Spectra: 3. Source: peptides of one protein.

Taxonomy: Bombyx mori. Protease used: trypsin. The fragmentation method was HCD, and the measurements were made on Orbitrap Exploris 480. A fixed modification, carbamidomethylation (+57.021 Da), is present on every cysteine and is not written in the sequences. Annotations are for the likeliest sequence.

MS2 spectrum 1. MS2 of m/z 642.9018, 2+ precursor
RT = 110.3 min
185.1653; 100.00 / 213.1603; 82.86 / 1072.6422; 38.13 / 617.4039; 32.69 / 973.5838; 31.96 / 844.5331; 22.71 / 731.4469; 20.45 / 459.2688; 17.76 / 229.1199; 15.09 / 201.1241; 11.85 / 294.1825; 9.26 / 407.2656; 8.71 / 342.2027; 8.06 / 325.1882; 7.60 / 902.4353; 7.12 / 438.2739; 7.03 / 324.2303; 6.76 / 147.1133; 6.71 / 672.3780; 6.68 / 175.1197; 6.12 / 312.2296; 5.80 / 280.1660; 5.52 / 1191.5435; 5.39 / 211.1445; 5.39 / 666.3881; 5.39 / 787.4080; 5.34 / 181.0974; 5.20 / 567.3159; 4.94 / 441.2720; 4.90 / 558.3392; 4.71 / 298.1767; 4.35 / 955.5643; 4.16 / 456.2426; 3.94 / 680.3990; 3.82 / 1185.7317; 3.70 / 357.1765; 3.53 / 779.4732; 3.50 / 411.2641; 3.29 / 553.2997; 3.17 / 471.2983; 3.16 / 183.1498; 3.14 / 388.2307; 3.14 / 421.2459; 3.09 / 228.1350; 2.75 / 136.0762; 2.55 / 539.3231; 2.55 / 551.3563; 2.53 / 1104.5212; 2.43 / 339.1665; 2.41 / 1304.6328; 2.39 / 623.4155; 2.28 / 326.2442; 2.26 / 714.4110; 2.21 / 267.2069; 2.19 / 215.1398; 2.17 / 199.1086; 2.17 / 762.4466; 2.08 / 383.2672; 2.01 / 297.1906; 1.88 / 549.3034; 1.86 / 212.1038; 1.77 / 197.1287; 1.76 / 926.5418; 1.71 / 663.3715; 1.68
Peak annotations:
147.1133  y1
183.1498  internal-PL-CO
185.1653  a2
201.1241  internal-VE-CO
211.1445  internal-PL
212.1038  internal-NP
213.1603  b2
228.1350  internal-IN
229.1199  internal-VE
294.1825  y2
312.2296  b3
324.2303  internal-PLL
325.1882  internal-INP
339.1665  internal-EIN-H2O
342.2027  internal-LVE
357.1765  internal-EIN
407.2656  y3
438.2739  internal-INPL
441.2720  b4
471.2983  internal-PLLF
617.4039  y5
731.4469  y6
844.5331  y7
955.5643  y8-H2O
973.5838  y8
1072.6422  y9
1185.7317  y10
Leading candidate: VLVEINPLLFK
Confidence in the match: confident
Looks chimeric with: VLLPTVLSMADDNVANVR (3+), giving y1 175.1197, b3 326.2442, y3 388.2307, y4 459.2688, y5 558.3392, b6 623.4155, y6 672.3780, y7 787.4080, y8 902.4353, y11 1191.5435, y12 1304.6328

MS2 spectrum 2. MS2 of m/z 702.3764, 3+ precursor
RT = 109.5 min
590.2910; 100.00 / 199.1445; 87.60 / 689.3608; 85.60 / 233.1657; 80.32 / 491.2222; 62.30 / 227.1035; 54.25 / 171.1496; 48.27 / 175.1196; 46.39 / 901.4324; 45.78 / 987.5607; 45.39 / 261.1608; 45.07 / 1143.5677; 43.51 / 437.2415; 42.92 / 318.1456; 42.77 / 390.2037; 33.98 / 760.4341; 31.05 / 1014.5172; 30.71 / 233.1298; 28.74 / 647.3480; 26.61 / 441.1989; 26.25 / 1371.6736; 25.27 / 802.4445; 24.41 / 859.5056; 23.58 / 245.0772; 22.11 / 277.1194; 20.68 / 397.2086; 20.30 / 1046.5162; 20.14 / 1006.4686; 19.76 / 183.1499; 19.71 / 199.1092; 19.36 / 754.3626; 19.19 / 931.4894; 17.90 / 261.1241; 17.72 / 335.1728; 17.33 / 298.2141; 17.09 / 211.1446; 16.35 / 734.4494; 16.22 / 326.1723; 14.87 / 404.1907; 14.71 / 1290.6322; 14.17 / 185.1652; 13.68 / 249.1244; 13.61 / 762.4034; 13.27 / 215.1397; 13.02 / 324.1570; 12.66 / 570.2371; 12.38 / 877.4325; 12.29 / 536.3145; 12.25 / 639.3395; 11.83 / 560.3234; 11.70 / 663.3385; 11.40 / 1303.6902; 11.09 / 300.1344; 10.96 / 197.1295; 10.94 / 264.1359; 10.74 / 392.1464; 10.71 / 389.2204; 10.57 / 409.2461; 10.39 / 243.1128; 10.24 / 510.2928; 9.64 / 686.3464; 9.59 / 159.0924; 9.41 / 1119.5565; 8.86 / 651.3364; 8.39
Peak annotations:
171.1496  a2
175.1196  y1
199.1445  b2
298.2141  b3
324.1570  internal-PEP
326.1723  internal-VPE
404.1907  y3
437.2415  internal-PEPL
441.1989  internal-PEVD
491.2222  y4
536.3145  internal-PLPEV
590.2910  y5
651.3364  internal-PLPEVD
663.3385  internal-PEPLPE
686.3464  y12++
689.3608  y6
734.4494  b7
802.4445  y7
931.4894  y8
1046.5162  y9
1303.6902  b12
1371.6736  y12
Leading candidate: VVVPEPLPEVDELVVSNDR
Confidence in the match: confident
Looks chimeric with: IFEIFDEISYK (2+), giving b2 261.1608, b3 390.2037, y3 397.2086, y4 510.2928, y5 639.3395, y6 754.3626, y7 901.4324, y8 1014.5172, y9 1143.5677, y10 1290.6322

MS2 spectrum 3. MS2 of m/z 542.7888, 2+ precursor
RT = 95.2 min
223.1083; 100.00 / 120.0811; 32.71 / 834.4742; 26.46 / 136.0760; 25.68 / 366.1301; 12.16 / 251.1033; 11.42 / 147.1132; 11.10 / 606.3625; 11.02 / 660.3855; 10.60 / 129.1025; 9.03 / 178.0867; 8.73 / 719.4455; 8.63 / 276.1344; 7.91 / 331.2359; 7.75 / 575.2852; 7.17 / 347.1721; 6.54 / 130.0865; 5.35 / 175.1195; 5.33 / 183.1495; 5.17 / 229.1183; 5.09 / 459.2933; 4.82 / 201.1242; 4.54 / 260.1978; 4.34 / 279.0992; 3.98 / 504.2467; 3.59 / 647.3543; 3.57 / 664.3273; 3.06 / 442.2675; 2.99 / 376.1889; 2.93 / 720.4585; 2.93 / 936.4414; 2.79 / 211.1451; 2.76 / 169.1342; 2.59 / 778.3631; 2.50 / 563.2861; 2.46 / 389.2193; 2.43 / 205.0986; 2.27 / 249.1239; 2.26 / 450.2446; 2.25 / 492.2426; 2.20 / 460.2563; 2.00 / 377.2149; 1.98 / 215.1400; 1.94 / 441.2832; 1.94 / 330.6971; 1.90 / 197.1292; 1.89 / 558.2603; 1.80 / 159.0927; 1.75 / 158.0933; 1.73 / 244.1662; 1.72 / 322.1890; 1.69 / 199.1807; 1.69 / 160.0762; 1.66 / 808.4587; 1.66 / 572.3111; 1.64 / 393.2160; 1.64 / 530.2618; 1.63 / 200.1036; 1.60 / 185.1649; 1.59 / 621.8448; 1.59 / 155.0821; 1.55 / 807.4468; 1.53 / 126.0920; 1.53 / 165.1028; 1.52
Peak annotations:
120.0811  F immonium
129.1025  y1-H2O
130.0865  y1-NH3
136.0760  Y immonium
147.1132  y1
200.1036  internal-QA
201.1242  internal-DL-CO
223.1083  a2
229.1183  internal-DL
251.1033  b2
260.1978  y2
276.1344  internal-FQ
279.0992  internal-YD
331.2359  y3
347.1721  internal-FQA
366.1301  b3
376.1889  internal-DLF
389.2193  internal-LFQ
441.2832  y4-H2O
442.2675  y4-NH3
459.2933  y4
460.2563  internal-LFQA
504.2467  internal-DLFQ
606.3625  y5
719.4455  y6
834.4742  y7
Leading candidate: SYDLFQALK
Confidence in the match: confident

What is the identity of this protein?
Alpha-N-acetylglucosaminidase (A0A8R2HRE7).

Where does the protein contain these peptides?
VLVEINPLLFK (53-63), VVVPEPLPEVDELVVSNDR (111-129), SYDLFQALK (531-539).

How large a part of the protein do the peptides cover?
39 of 779 residues, which is 5%.